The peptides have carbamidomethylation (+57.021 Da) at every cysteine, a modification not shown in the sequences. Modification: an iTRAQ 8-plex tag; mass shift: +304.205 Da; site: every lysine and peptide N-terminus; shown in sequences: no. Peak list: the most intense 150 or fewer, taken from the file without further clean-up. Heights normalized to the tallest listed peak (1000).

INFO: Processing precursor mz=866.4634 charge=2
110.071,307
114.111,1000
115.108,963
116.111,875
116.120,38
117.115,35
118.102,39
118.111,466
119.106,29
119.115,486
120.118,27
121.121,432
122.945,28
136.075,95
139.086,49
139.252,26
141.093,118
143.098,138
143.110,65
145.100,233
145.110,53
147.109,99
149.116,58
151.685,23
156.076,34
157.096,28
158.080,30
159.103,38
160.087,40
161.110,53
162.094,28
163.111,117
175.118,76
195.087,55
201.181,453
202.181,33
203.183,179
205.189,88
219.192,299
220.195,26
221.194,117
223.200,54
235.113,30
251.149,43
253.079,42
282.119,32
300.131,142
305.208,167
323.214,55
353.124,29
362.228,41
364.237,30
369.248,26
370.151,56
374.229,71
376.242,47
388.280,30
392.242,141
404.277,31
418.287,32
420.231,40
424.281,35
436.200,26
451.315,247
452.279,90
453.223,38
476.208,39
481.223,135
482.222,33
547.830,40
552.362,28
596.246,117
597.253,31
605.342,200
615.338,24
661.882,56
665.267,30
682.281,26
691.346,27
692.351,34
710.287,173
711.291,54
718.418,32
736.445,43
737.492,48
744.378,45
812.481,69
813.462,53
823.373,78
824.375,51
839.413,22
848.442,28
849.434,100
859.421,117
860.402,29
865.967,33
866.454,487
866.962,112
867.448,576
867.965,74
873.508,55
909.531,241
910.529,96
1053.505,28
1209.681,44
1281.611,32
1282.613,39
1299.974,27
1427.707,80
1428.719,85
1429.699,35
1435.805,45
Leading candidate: FYEDHGLDK - 0.99
PTMs: only the fixed ones; Elemental formula: C65[13C]14H118N18[15N]2O23; Precursor error: +1.9 ppm; Matched intensity: 48%; Cleavages seen: 7 of 8; From protein: Putative pleckstrin-likey domain-containing family G member 4B-like (C7M84_017642, A0A3R7QDX7); Residues whose order the peaks leave open: L7-D8
Peak annotations: 110.071 = immonium H; 114.111 = reporter ion; 115.108 = reporter ion; 116.111 = reporter ion; 116.120 = reporter ion; 117.115 = reporter ion; 118.102 = reporter ion; 118.111 = reporter ion; 119.106 = reporter ion; 119.115 = reporter ion; 120.118 = reporter ion; 121.121 = reporter ion; 136.075 = immonium Y; 424.281 = a1; 451.315 = y1; 452.279 = b1; 615.338 = b2; 736.445 = y4; 744.378 = b3; 859.421 = b4; 866.454 = p++; 866.962 = p++ iso1; 873.508 = y5; 1053.505 = b6; 1281.611 = b8; 1282.613 = b8 iso1

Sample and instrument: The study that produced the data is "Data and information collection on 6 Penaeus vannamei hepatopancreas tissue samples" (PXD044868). Species: Penaeus vannamei. Protease used: trypsin. The instrument used was Q Exactive HF.